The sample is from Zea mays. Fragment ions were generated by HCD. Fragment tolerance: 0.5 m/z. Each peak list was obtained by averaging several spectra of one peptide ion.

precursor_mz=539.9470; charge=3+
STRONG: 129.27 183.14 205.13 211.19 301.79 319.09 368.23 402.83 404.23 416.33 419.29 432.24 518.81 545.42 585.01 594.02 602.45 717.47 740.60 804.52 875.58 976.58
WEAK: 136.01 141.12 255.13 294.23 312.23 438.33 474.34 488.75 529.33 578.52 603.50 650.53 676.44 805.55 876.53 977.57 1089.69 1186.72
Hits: {"M[+15.9949]GNIPLTASDGEIRK": "very high"}
Elemental formula: C67H116N20O24S; Calculated monoisotopic mass: 1616.8192 Da; Intensity explained: 76%; Bonds covered: 11 of 14
Fragment annotation: 129.27 (y1-H2O+), 205.13 (b2+), 301.79 (y5++), 319.09 (b3+), 402.83 (y7++), 404.23 (a4+), 416.33 (y3+), 432.24 (b4+), 438.33 (y8++), 488.75 (y9++), 529.33 (b5+), 545.42 (y4+), 585.01 (y11-H2O++), 594.02 (y11++), 602.45 (y5+), 603.50 (y5+ M+1), 650.53 (y12++), 717.47 (y6+), 804.52 (y7+), 805.55 (y7+ M+1), 875.58 (y8+), 876.53 (y8+ M+1), 976.58 (y9+), 977.57 (y9+ M+1), 1089.69 (y10+), 1186.72 (y11+)